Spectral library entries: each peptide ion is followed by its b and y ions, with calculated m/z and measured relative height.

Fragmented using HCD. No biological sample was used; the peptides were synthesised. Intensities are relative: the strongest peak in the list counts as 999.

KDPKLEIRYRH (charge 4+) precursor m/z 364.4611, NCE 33
557.828 : 999 (y8++)
493.780 : 809 (y7++)
475.241 : 34 (y3+)
437.238 : 155 (y6++)
404.572 : 310 (y9+++)
372.717 : 396 (y5++)
244.129 : 327 (b2+)
156.077 : 310 (y1+)

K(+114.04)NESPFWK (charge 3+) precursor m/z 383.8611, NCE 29
907.431 : 20 (y7+)
793.388 : 40 (y6+)
664.345 : 190 (y5+)
577.313 : 999 (y4+)
573.263 : 50 (b4+)
486.231 : 519 (b3+)
480.261 : 420 (y3+)
357.188 : 230 (b2+)
333.192 : 859 (y2+)
332.676 : 20 (y5++)
289.160 : 539 (y4++)
287.135 : 20 (b4++)
243.619 : 30 (b3++)
179.098 : 20 (b2++)
147.113 : 260 (y1+)

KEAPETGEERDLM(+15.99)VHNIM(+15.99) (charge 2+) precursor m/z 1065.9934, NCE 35
1355.644 : 62 (b12+)
1242.560 : 208 (b11+)
1127.533 : 52 (b10+)
983.470 : 489 (b17++)
971.432 : 62 (b9+)
926.928 : 937 (b16++)
901.906 : 260 (y15++)
889.427 : 62 (y7+)
869.907 : 999 (b15++)
842.389 : 104 (b8+)
801.377 : 104 (b14++)
776.343 : 62 (y6+)
751.843 : 135 (b13++)
713.346 : 52 (b7+)
656.325 : 83 (b6+)
629.308 : 94 (y5+)
555.277 : 146 (b5+)
530.239 : 614 (y4+)
393.180 : 187 (y3+)
329.182 : 562 (b3+)
279.137 : 166 (y2+)
258.145 : 73 (b2+)
166.053 : 302 (y1+)

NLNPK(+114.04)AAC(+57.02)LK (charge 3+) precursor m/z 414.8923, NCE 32
901.492 : 90 (y7+)
804.440 : 100 (y6+)
562.302 : 999 (y5+)
508.271 : 30 (y8++)
491.265 : 410 (y4+)
451.250 : 779 (y7++)
420.228 : 230 (y3+)
402.723 : 30 (y6++)
342.177 : 120 (b3+)
260.197 : 190 (y2+)
228.134 : 410 (b2+)
147.113 : 270 (y1+)

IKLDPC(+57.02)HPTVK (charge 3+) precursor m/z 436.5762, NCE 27
953.451 : 40 (y8+)
864.440 : 10 (b7+)
838.424 : 210 (y7+)
741.371 : 40 (y6+)
727.381 : 30 (b6+)
597.819 : 260 (y10++)
581.341 : 70 (y5+)
533.771 : 200 (y9++)
531.774 : 20 (b9++)
477.229 : 140 (y8++)
470.297 : 100 (b4+)
444.282 : 190 (y4+)
432.723 : 20 (b7++)
419.716 : 999 (y7++)
371.189 : 20 (y6++)
355.270 : 20 (b3+)
347.229 : 20 (y3+)
291.174 : 20 (y5++)
246.181 : 30 (y2+)
242.186 : 80 (b2+)
222.644 : 20 (y4++)
147.113 : 70 (y1+)

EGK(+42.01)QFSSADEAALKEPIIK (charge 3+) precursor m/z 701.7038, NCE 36
1471.800 : 60 (y14+)
1384.768 : 50 (y13+)
1226.699 : 170 (y11+)
1111.672 : 210 (y10+)
982.630 : 260 (y9+)
911.592 : 340 (y8+)
840.555 : 290 (y7+)
809.938 : 70 (y15++)
736.404 : 250 (y14++)
727.471 : 390 (y6+)
692.888 : 200 (y13++)
649.372 : 120 (y12++)
613.853 : 130 (y11++)
599.376 : 180 (y5+)
556.340 : 50 (y10++)
491.818 : 60 (y9++)
470.334 : 999 (y4+)
456.300 : 40 (y8++)
357.177 : 480 (b3+)
260.197 : 460 (y2+)
187.071 : 40 (b2+)
147.113 : 420 (y1+)

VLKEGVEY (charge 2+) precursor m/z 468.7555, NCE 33
837.435 : 350 (y7+)
755.430 : 100 (b7+)
724.351 : 799 (y6+)
626.387 : 150 (b6+)
596.256 : 60 (y5+)
527.319 : 210 (b5+)
470.297 : 90 (b4+)
467.214 : 10 (y4+)
378.219 : 10 (b7++)
311.124 : 80 (y2+)
213.160 : 170 (b2+)
182.081 : 999 (y1+)

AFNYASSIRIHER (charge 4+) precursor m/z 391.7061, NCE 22
673.352 : 60 (y11++)
616.331 : 290 (y10++)
534.799 : 859 (y9++)
499.281 : 999 (y8++)
498.260 : 50 (y12+++)
496.219 : 70 (b4+)
455.764 : 190 (y7++)
449.237 : 80 (y11+++)
412.248 : 50 (y6++)
411.223 : 80 (y10+++)
356.868 : 30 (y9+++)
333.189 : 50 (y8+++)
333.156 : 60 (b3+)
304.179 : 10 (y7+++)
219.113 : 120 (b2+)
175.119 : 30 (y1+)

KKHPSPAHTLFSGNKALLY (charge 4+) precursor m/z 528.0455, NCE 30
1012.546 : 100 (y9+)
908.005 : 90 (b17++)
865.478 : 100 (y8+)
851.463 : 80 (b16++)
815.944 : 70 (b15++)
778.446 : 70 (y7+)
766.417 : 50 (y14++)
751.897 : 140 (b14++)
721.424 : 20 (y6+)
694.875 : 40 (b13++)
666.365 : 40 (b12++)
643.367 : 130 (b18+++)
622.849 : 110 (b11++)
618.328 : 20 (y17+++)
613.843 : 80 (y11++)
607.381 : 20 (y5+)
605.672 : 310 (b17+++)
572.642 : 50 (y16+++)
567.978 : 240 (b16+++)
549.314 : 250 (b10++)
544.299 : 50 (b15+++)
492.772 : 220 (b9++)
444.579 : 20 (b12+++)
442.248 : 170 (b8++)
433.243 : 20 (y8++)
415.568 : 50 (b11+++)
394.256 : 150 (b3+)
373.719 : 10 (b7++)
366.545 : 80 (b10+++)
328.851 : 100 (b9+++)
295.165 : 200 (y2+)
289.674 : 100 (b5++)
257.197 : 120 (b2+)
197.632 : 10 (b3++)
182.081 : 999 (y1+)
129.102 : 220 (b2++)

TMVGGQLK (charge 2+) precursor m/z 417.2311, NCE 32
732.407 : 70 (y7+)
601.367 : 999 (y6+)
502.298 : 609 (y5+)
445.277 : 90 (y4+)
388.255 : 10 (y3+)
301.187 : 10 (y6++)
260.197 : 170 (y2+)
233.095 : 380 (b2+)
147.113 : 70 (y1+)

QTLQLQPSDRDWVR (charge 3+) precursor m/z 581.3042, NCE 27
807.423 : 40 (y13++)
756.900 : 230 (y12++)
700.357 : 200 (y11++)
636.328 : 320 (y10++)
579.786 : 170 (y9++)
575.294 : 999 (y4+)
515.757 : 350 (y8++)
460.267 : 20 (y3+)
366.201 : 10 (y5++)
343.198 : 40 (b3+)
230.114 : 30 (b2+)
175.119 : 20 (y1+)

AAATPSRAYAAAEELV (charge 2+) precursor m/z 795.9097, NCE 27
1473.733 : 30 (b15+)
1448.738 : 20 (y14+)
1377.701 : 20 (y13+)
1360.649 : 849 (b14+)
1276.653 : 280 (y12+)
1231.607 : 480 (b13+)
1179.600 : 10 (y11+)
1102.564 : 639 (b12+)
1031.527 : 729 (b11+)
960.490 : 529 (b10+)
889.453 : 430 (b9+)
737.370 : 60 (b15++)
726.389 : 100 (b8+)
702.367 : 40 (y7+)
680.828 : 729 (b14++)
655.352 : 70 (b7+)
638.830 : 40 (y12++)
631.330 : 50 (y6+)
616.307 : 999 (b13++)
560.293 : 50 (y5+)
551.786 : 719 (b12++)
516.267 : 789 (b11++)
499.251 : 20 (b6+)
489.255 : 70 (y4+)
480.749 : 290 (b10++)
445.230 : 80 (b9++)
412.219 : 20 (b5+)
360.213 : 100 (y3+)
315.166 : 709 (b4+)
231.170 : 629 (y2+)
214.119 : 290 (b3+)
143.081 : 210 (b2+)
118.086 : 120 (y1+)

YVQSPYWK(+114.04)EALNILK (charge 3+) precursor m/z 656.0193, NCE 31
1575.853 : 20 (y12+)
1488.821 : 60 (y11+)
1391.768 : 40 (y10+)
1228.705 : 130 (y9+)
1042.625 : 300 (y8+)
924.425 : 40 (b7+)
901.994 : 70 (y14++)
852.459 : 140 (y13++)
800.488 : 609 (y7+)
788.430 : 460 (y12++)
744.914 : 999 (y11++)
738.346 : 50 (b6+)
696.388 : 90 (y10++)
671.445 : 290 (y6+)
614.856 : 330 (y9++)
600.408 : 170 (y5+)
575.282 : 40 (b5+)
521.816 : 190 (y8++)
487.324 : 190 (y4+)
478.230 : 70 (b4+)
391.198 : 150 (b3+)
373.281 : 70 (y3+)
263.139 : 420 (b2+)
260.197 : 220 (y2+)
147.113 : 180 (y1+)

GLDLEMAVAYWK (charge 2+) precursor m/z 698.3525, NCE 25
1225.592 : 380 (y10+)
1110.565 : 240 (y9+)
1063.513 : 70 (b10+)
997.481 : 949 (y8+)
900.450 : 170 (b9+)
868.439 : 999 (y7+)
829.412 : 290 (b8+)
737.398 : 699 (y6+)
730.344 : 170 (b7+)
666.361 : 500 (y5+)
659.307 : 160 (b6+)
567.293 : 609 (y4+)
528.266 : 260 (b5+)
496.255 : 549 (y3+)
399.224 : 180 (b4+)
333.192 : 669 (y2+)
286.140 : 839 (b3+)
171.113 : 250 (b2+)
147.113 : 220 (y1+)